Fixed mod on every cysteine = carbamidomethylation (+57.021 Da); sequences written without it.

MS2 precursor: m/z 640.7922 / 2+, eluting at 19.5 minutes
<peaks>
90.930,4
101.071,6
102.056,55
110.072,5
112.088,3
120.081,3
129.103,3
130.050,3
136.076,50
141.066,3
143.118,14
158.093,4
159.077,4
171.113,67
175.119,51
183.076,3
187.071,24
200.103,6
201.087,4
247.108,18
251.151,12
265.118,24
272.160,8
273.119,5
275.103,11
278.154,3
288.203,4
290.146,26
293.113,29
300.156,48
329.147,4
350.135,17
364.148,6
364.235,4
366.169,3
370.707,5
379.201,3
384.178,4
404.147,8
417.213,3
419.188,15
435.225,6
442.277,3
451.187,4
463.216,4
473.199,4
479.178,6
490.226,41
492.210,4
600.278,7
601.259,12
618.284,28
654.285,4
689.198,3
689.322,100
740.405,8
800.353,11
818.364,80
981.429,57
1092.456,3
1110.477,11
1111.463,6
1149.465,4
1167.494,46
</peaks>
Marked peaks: y1 175.119; y2 290.146; y3 419.188; y4 490.226; y5 618.284; y6 689.322; y7 818.364; y8 981.429; y9 1110.477; y10 1167.494; b2 171.113; b3 300.156; b4 463.216; y1-NH3 158.093; y2-NH3 273.119; y4-NH3 473.199; y5-H2O 600.278; y5-NH3 601.259; y7-H2O 800.353; y9-H2O 1092.456; a2 143.118; a3 272.160; a4 435.225; int. GE-CO 159.077; int. EA-H2O 183.076; int. GE 187.071; int. AQ 200.103; int. EA 201.087; int. EY-CO 265.118; int. EY-H2O 275.103; int. EY 293.113; int. EAQ 329.147; int. GEY 350.135; int. YEA 364.148; int. GEYE 479.178; int. YEAQ 492.210; immonium Q 101.071; immonium E 102.056; immonium R-NH3 112.088; immonium Y 136.076
Sequences that fit: {"LGEYEAQAEDR": "99%"}
Modified residues: none
Formula: C53H81N15O22
Calculated mass: 1279.5681 Da
Share of listed intensity explained: 88%
Backbone bonds with an ion: 10 of 10
Measured neutral mass: 1279.570 Da

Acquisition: Proteins were proteolysed with trypsin. Fragmentation type: HCD.